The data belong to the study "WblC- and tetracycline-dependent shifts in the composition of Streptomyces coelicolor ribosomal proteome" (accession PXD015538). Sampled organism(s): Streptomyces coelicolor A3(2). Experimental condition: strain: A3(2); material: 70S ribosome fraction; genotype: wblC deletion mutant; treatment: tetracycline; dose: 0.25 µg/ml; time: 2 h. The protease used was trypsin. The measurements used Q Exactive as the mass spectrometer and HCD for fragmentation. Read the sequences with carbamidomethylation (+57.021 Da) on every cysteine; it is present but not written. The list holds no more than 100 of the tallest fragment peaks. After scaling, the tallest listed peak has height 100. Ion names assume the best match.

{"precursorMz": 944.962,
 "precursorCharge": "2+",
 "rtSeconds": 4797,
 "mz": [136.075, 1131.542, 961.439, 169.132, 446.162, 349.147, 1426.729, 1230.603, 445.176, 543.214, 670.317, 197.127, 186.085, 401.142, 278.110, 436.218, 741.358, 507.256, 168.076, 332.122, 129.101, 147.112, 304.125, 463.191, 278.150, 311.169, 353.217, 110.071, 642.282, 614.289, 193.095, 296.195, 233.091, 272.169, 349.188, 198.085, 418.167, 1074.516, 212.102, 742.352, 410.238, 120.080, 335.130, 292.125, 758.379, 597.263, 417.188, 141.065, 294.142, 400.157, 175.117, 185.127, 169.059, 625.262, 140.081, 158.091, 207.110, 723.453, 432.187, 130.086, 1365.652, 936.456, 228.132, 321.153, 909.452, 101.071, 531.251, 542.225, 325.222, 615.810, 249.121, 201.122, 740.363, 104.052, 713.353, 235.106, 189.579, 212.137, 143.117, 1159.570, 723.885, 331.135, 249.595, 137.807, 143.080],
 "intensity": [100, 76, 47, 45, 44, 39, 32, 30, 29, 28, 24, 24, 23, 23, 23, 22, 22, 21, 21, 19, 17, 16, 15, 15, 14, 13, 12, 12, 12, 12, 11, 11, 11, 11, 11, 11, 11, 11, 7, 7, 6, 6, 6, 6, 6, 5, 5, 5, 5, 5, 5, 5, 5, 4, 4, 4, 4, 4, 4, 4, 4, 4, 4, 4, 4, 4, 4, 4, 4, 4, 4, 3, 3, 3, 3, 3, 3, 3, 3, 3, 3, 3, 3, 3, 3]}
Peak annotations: {"147.11": "y1", "278.15": "y2", "349.19": "y3", "436.22": "y4", "507.26": "y5", "670.32": "y6", "741.36": "y7", "961.44": "y9", "1074.52": "y10", "1131.54": "y11", "1230.60": "y12", "615.81": "y12^2", "1426.73": "y14", "186.09": "b2", "349.15": "b3", "463.19": "b4", "758.38": "b7", "129.10": "y1-18", "130.09": "y1-17", "168.08": "b2-18", "169.06": "b2-17", "331.14": "b3-18", "332.12": "b3-17", "445.18": "b4-18", "446.16": "b4-17", "542.23": "b5-18", "543.21": "b5-17", "642.28": "b6-17", "740.36": "b7-18", "1365.65": "b13-17", "101.07": "a1", "158.09": "a2", "321.15": "a3", "936.46": "precursor-17^2", "169.13": "int PV-28", "197.13": "int PV", "207.11": "int YA-28", "212.10": "int NP", "228.13": "int GIG", "235.11": "int YA", "278.11": "int YN", "292.13": "int GYA", "296.20": "int PVV", "311.17": "int NPV", "335.13": "int GYN", "353.22": "int PVVG", "410.24": "int NPVV", "432.19": "int GYNP", "104.05": "imm M", "136.08": "imm Y"}
Plausible peptides:
1. QGYNPVVGIGYAYASAMK: 0.99
Modifications: none | Chemical formula: C86H129N21O25S | Bonds covered: 14 of 17 | Protein match: Lipoprotein (SCO4885, Q9AK41) | Organism: Streptomyces coelicolor | Precursor neutral mass: 1887.909 Da